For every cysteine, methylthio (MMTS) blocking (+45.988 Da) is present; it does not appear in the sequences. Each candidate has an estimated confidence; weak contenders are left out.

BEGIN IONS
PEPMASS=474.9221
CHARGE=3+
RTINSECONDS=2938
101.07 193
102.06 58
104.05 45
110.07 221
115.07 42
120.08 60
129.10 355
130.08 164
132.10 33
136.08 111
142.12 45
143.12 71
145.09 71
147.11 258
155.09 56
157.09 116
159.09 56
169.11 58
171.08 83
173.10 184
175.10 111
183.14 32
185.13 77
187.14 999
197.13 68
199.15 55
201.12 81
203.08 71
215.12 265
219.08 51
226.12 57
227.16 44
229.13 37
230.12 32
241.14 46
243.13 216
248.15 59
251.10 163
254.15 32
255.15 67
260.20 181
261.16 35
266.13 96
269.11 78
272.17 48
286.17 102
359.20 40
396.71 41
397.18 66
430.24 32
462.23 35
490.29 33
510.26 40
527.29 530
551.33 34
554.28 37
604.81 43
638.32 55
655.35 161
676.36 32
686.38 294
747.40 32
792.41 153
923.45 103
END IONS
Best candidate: TLTAIMHQPASPR (confident)
Chemical formula: C61H103N19O18S
Share of listed intensity explained: 24%
Bonds covered: 9 of 12
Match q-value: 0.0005
Neutral mass: 1421.744 Da
Stretches of unproven order: T1-L2, A4-I5, P12-R13
Labelled peaks: 104.05 = imm(M), 110.07 = imm(H), 197.13 = b2-18, 255.15 = y2-17, 272.17 = y2, 359.20 = y3, 396.71 = y7^2+, 430.24 = y4, 462.23 = y8^2+, 510.26 = y5-17, 527.29 = y5, 554.28 = y10^2+, 604.81 = y11^2+, 638.32 = y6-17, 655.35 = y6, 792.41 = y7, 923.45 = y8

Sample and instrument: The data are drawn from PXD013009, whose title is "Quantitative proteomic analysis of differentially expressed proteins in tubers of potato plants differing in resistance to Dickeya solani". Organism of origin: Solanum tuberosum. Conditions of this sample: material: tuber tissue. Proteolysis was carried out with trypsin. Acquisition instrument: Q Exactive.